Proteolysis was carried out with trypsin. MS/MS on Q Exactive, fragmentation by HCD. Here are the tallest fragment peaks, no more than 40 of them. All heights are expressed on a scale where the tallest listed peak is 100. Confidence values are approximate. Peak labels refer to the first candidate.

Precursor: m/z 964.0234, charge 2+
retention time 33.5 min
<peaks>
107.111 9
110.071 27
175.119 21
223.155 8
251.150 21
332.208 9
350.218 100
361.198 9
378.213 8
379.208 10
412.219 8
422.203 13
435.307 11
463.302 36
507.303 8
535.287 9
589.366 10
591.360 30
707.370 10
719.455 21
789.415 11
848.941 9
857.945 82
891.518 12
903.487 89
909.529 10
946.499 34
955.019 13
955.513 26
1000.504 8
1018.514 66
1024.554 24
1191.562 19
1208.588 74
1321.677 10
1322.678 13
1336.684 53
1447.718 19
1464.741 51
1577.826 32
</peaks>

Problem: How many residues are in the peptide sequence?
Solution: A total of 16 residues.

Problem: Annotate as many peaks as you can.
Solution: 175.119 = y1 +R, 589.366 = y5, 903.487 = y8 +GQE, 1018.514 = y9 +D, 1208.588 = y10 +W(kyn), 1336.684 = y11 +K, 1464.741 = y12 +Q, 1577.826 = y13 +L, 789.415 = y13²⁺, 857.945 = y14²⁺ +H, 350.218 = b3 +LVH, 463.302 = b4 +L, 591.360 = b5 +Q, 719.455 = b6 +K, 909.529 = b7 +W(kyn), 1024.554 = b8 +D, 1000.504 = y9-H2O, 1191.562 = y10-NH3, 1447.718 = y12-NH3, 848.941 = y14-H2O²⁺, 332.208 = b3-H2O, 891.518 = b7-H2O, 435.307 = a4, 955.019 = p-H2O²⁺, 955.513 = p-NH3²⁺, 223.155 = int HL-CO, 251.150 = int HL, 379.208 = int HLQ, 507.303 = int HLQK, 110.071 = imm(H)

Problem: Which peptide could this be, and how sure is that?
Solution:
1) LVHLQKW(kyn)DGQETTLVR, 90%

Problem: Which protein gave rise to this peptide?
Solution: Fatty acid-binding protein, heart (FABP3, P05413), residues 92 to 107.

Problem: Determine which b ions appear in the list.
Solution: b3, b4, b5, b6, b7 and b8.

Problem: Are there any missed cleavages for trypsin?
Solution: It contains 1, located after K6.

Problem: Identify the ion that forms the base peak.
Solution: m/z 350.218 is due to b3, that is, the first 3 residues (LVH), charge 1+.